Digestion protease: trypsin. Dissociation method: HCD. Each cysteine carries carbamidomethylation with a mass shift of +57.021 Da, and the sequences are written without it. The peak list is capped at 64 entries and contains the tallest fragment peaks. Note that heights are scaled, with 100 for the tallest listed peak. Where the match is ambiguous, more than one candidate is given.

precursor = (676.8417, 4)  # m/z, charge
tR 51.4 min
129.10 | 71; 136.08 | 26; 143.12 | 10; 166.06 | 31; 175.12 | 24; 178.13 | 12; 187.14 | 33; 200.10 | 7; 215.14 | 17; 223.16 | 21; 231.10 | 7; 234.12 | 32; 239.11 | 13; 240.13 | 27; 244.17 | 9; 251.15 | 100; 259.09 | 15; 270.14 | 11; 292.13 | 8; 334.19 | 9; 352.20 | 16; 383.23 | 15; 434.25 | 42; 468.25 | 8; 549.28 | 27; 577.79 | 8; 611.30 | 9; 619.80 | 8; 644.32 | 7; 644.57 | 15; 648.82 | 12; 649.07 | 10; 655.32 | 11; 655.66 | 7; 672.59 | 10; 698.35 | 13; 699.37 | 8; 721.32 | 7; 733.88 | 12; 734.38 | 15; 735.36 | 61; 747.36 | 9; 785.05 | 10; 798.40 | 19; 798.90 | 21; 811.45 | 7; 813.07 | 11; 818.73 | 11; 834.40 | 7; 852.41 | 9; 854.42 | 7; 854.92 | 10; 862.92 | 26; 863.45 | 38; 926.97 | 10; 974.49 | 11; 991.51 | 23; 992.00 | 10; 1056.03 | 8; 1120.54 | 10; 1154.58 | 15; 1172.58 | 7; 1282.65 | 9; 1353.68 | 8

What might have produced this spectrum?
1. LHTLEEEKEELAQYQKWDKMR	99%

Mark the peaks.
{"175.12": "y1", "434.25": "y3", "549.28": "y4", "735.36": "y5", "863.45": "y6", "991.51": "y7", "1154.58": "y8", "577.79": "y8++", "1282.65": "y9", "1353.68": "y10", "733.88": "y11++", "798.40": "y12++", "862.92": "y13++", "926.97": "y14++", "1056.03": "y16++", "1120.54": "y17++", "747.36": "y17+++", "785.05": "y18+++", "818.73": "y19+++", "251.15": "b2", "352.20": "b3", "852.41": "b7", "619.80": "b10++", "974.49": "y7-NH3", "854.42": "y13-NH3++", "334.19": "b3-H2O", "834.40": "b7-H2O", "223.16": "a2", "672.59": "prec-NH3++++", "187.14": "TL-CO internal", "200.10": "AQ internal", "215.14": "TL internal", "231.10": "EE-CO internal", "239.11": "HT internal", "259.09": "EE internal", "292.13": "QY internal", "136.08": "immonium Y", "734.38": "y11++ isotope", "798.90": "y12++ isotope", "854.92": "y13-NH3++ isotope"}

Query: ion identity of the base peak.
You are looking at b2 at m/z 251.15, which corresponds to the first 2 residues (LH), charge 1+.